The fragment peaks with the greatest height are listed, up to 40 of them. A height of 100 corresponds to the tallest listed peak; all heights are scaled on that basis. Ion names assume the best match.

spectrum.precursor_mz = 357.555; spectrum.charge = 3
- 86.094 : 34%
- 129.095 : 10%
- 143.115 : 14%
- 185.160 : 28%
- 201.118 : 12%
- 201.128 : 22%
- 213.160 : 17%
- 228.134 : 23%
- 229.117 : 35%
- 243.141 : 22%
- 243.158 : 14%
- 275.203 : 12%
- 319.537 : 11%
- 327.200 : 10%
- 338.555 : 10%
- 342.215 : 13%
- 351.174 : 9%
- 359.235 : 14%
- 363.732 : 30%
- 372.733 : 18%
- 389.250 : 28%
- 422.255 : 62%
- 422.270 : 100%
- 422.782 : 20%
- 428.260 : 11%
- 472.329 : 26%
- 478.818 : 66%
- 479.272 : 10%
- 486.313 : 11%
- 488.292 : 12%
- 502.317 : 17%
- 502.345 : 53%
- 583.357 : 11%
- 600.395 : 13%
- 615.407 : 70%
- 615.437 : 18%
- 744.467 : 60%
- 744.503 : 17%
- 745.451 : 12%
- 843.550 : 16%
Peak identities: 275.203 y2 +KK, 389.250 y3 +N, 615.407 y5 +II, 744.467 y6 +E, 372.733 y6++, 422.270 y7++ +V, 478.818 y8++ +L, 228.134 b3 +GGL, 327.200 b4 +V, 243.158 y4-NH3++, 363.732 y6-H2O++, 213.160 LV internal, 229.117 VE internal, 86.094 imm(L/I)
What it could be:
  GGLVEIINKK, secure
Chemical formula: C48H87N13O14 | Calculated mass: 1069.6495 Da | Cleavages seen: 6 of 9 | Protein: AT-rich interactive domain-containing protein 3B (ARID3B, Q8IVW6) | Location: 260-269 | Species: Homo sapiens | Order not shown by the fragments: none

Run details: Origin (species): Homo sapiens. Sample conditions: material: induced pluripotent stem cells; strain: 32R1-P32. Digest: trypsin. Source instrument: TripleTOF 5600.